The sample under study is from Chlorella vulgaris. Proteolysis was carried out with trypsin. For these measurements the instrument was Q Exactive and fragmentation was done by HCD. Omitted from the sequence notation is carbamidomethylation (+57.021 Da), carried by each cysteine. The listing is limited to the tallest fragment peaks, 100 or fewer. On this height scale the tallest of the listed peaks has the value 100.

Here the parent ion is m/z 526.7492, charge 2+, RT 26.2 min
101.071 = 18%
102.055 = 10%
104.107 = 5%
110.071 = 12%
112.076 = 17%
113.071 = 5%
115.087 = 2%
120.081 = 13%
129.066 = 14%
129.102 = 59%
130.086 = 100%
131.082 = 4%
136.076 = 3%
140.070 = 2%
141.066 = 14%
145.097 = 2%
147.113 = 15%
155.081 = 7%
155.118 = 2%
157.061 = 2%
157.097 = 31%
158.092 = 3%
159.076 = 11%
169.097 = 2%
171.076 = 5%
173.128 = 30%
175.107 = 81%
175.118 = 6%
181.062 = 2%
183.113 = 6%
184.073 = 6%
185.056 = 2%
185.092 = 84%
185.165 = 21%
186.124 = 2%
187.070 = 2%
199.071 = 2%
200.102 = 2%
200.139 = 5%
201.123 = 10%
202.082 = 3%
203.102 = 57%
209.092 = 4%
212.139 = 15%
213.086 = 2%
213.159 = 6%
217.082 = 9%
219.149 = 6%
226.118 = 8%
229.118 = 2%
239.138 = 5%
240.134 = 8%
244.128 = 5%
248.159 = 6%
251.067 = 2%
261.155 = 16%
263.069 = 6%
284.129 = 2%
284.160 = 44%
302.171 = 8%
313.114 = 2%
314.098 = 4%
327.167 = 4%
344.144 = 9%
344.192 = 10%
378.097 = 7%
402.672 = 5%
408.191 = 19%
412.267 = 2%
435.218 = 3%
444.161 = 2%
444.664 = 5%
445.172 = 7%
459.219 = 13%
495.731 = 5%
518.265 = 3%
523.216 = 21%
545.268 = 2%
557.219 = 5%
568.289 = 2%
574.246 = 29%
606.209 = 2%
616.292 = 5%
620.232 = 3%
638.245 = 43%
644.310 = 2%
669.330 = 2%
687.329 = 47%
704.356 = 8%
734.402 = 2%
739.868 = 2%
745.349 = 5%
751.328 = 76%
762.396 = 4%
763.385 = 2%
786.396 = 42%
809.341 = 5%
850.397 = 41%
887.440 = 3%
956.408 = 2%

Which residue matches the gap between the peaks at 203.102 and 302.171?
The gap amounts to 99.069; the matching residue is valine (V) at residue mass 99.068.

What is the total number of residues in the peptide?
A total of 9 residues.

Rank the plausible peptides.
1) TTVLDDM[Oxidation]NK, probability 99%

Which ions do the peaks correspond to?
129.102  y1-H2O
130.086  y1-NH3
147.113  y1
173.128  int. TV-CO
175.107  a2
183.113  int. TV-H2O
185.092  b2-H2O
185.165  int. VL-CO
201.123  int. TV
203.102  b2
213.159  int. VL
229.118  int. LD
244.128  y2-NH3
261.155  y2
263.069  int. DM[Oxidation]
284.160  b3-H2O
302.171  b3
344.144  int. LDD
344.192  y3-CH4SO
378.097  int. DDM[Oxidation]
408.191  y3
459.219  y4-CH4SO
523.216  y4
574.246  y5-CH4SO
620.232  y5-H2O
638.245  y5
687.329  y6-CH4SO
751.328  y6
786.396  y7-CH4SO
850.397  y7